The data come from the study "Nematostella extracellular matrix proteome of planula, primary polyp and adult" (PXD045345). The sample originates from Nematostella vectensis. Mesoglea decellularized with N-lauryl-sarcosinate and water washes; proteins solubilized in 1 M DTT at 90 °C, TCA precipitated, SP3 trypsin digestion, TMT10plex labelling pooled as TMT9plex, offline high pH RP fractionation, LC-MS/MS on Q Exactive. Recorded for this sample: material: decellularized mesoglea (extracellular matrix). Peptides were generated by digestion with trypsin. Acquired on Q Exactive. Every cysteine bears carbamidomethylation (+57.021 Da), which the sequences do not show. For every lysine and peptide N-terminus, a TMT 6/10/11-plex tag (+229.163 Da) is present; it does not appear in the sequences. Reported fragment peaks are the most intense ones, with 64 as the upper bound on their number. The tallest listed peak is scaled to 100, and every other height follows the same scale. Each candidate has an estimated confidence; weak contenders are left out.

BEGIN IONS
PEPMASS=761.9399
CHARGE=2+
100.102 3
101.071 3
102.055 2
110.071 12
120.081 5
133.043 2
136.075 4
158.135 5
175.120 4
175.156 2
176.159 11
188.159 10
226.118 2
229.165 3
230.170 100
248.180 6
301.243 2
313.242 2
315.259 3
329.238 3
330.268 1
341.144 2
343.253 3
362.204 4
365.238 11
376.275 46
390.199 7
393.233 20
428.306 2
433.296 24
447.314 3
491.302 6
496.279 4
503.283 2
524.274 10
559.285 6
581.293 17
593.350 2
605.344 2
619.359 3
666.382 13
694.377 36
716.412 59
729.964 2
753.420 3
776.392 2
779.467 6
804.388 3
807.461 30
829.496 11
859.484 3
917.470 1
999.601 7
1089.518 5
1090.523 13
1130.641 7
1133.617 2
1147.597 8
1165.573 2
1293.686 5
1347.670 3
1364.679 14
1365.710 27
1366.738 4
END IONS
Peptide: YMGLLPQDK 99%
Elemental formula: C64[13C]8H117N13[15N]2O18S; Theoretical neutral mass: 1521.8631 Da; Precursor mass error: +1.4 ppm; Cleavages seen: 8 of 8; Taxon: Nematostella vectensis; Order taken from the database: none
Fragment assignments: 230.170 -> whole tag, 716.412 -> y4, 376.275 -> y1, 694.377 -> b4, 807.461 -> b5, 393.233 -> b1, 581.293 -> b3, 666.382 -> a4, 829.496 -> y5, 365.238 -> a1, 524.274 -> b2, 1147.597 -> b8, 999.601 -> y7, 1130.641 -> y8, 779.467 -> a5, 491.302 -> y2, 496.279 -> a2, 136.075 -> imm. Y, 619.359 -> y3, 753.420 -> precursor-17^2, 101.071 -> imm. Q, 341.144 -> internal PQD, 226.118 -> internal PQ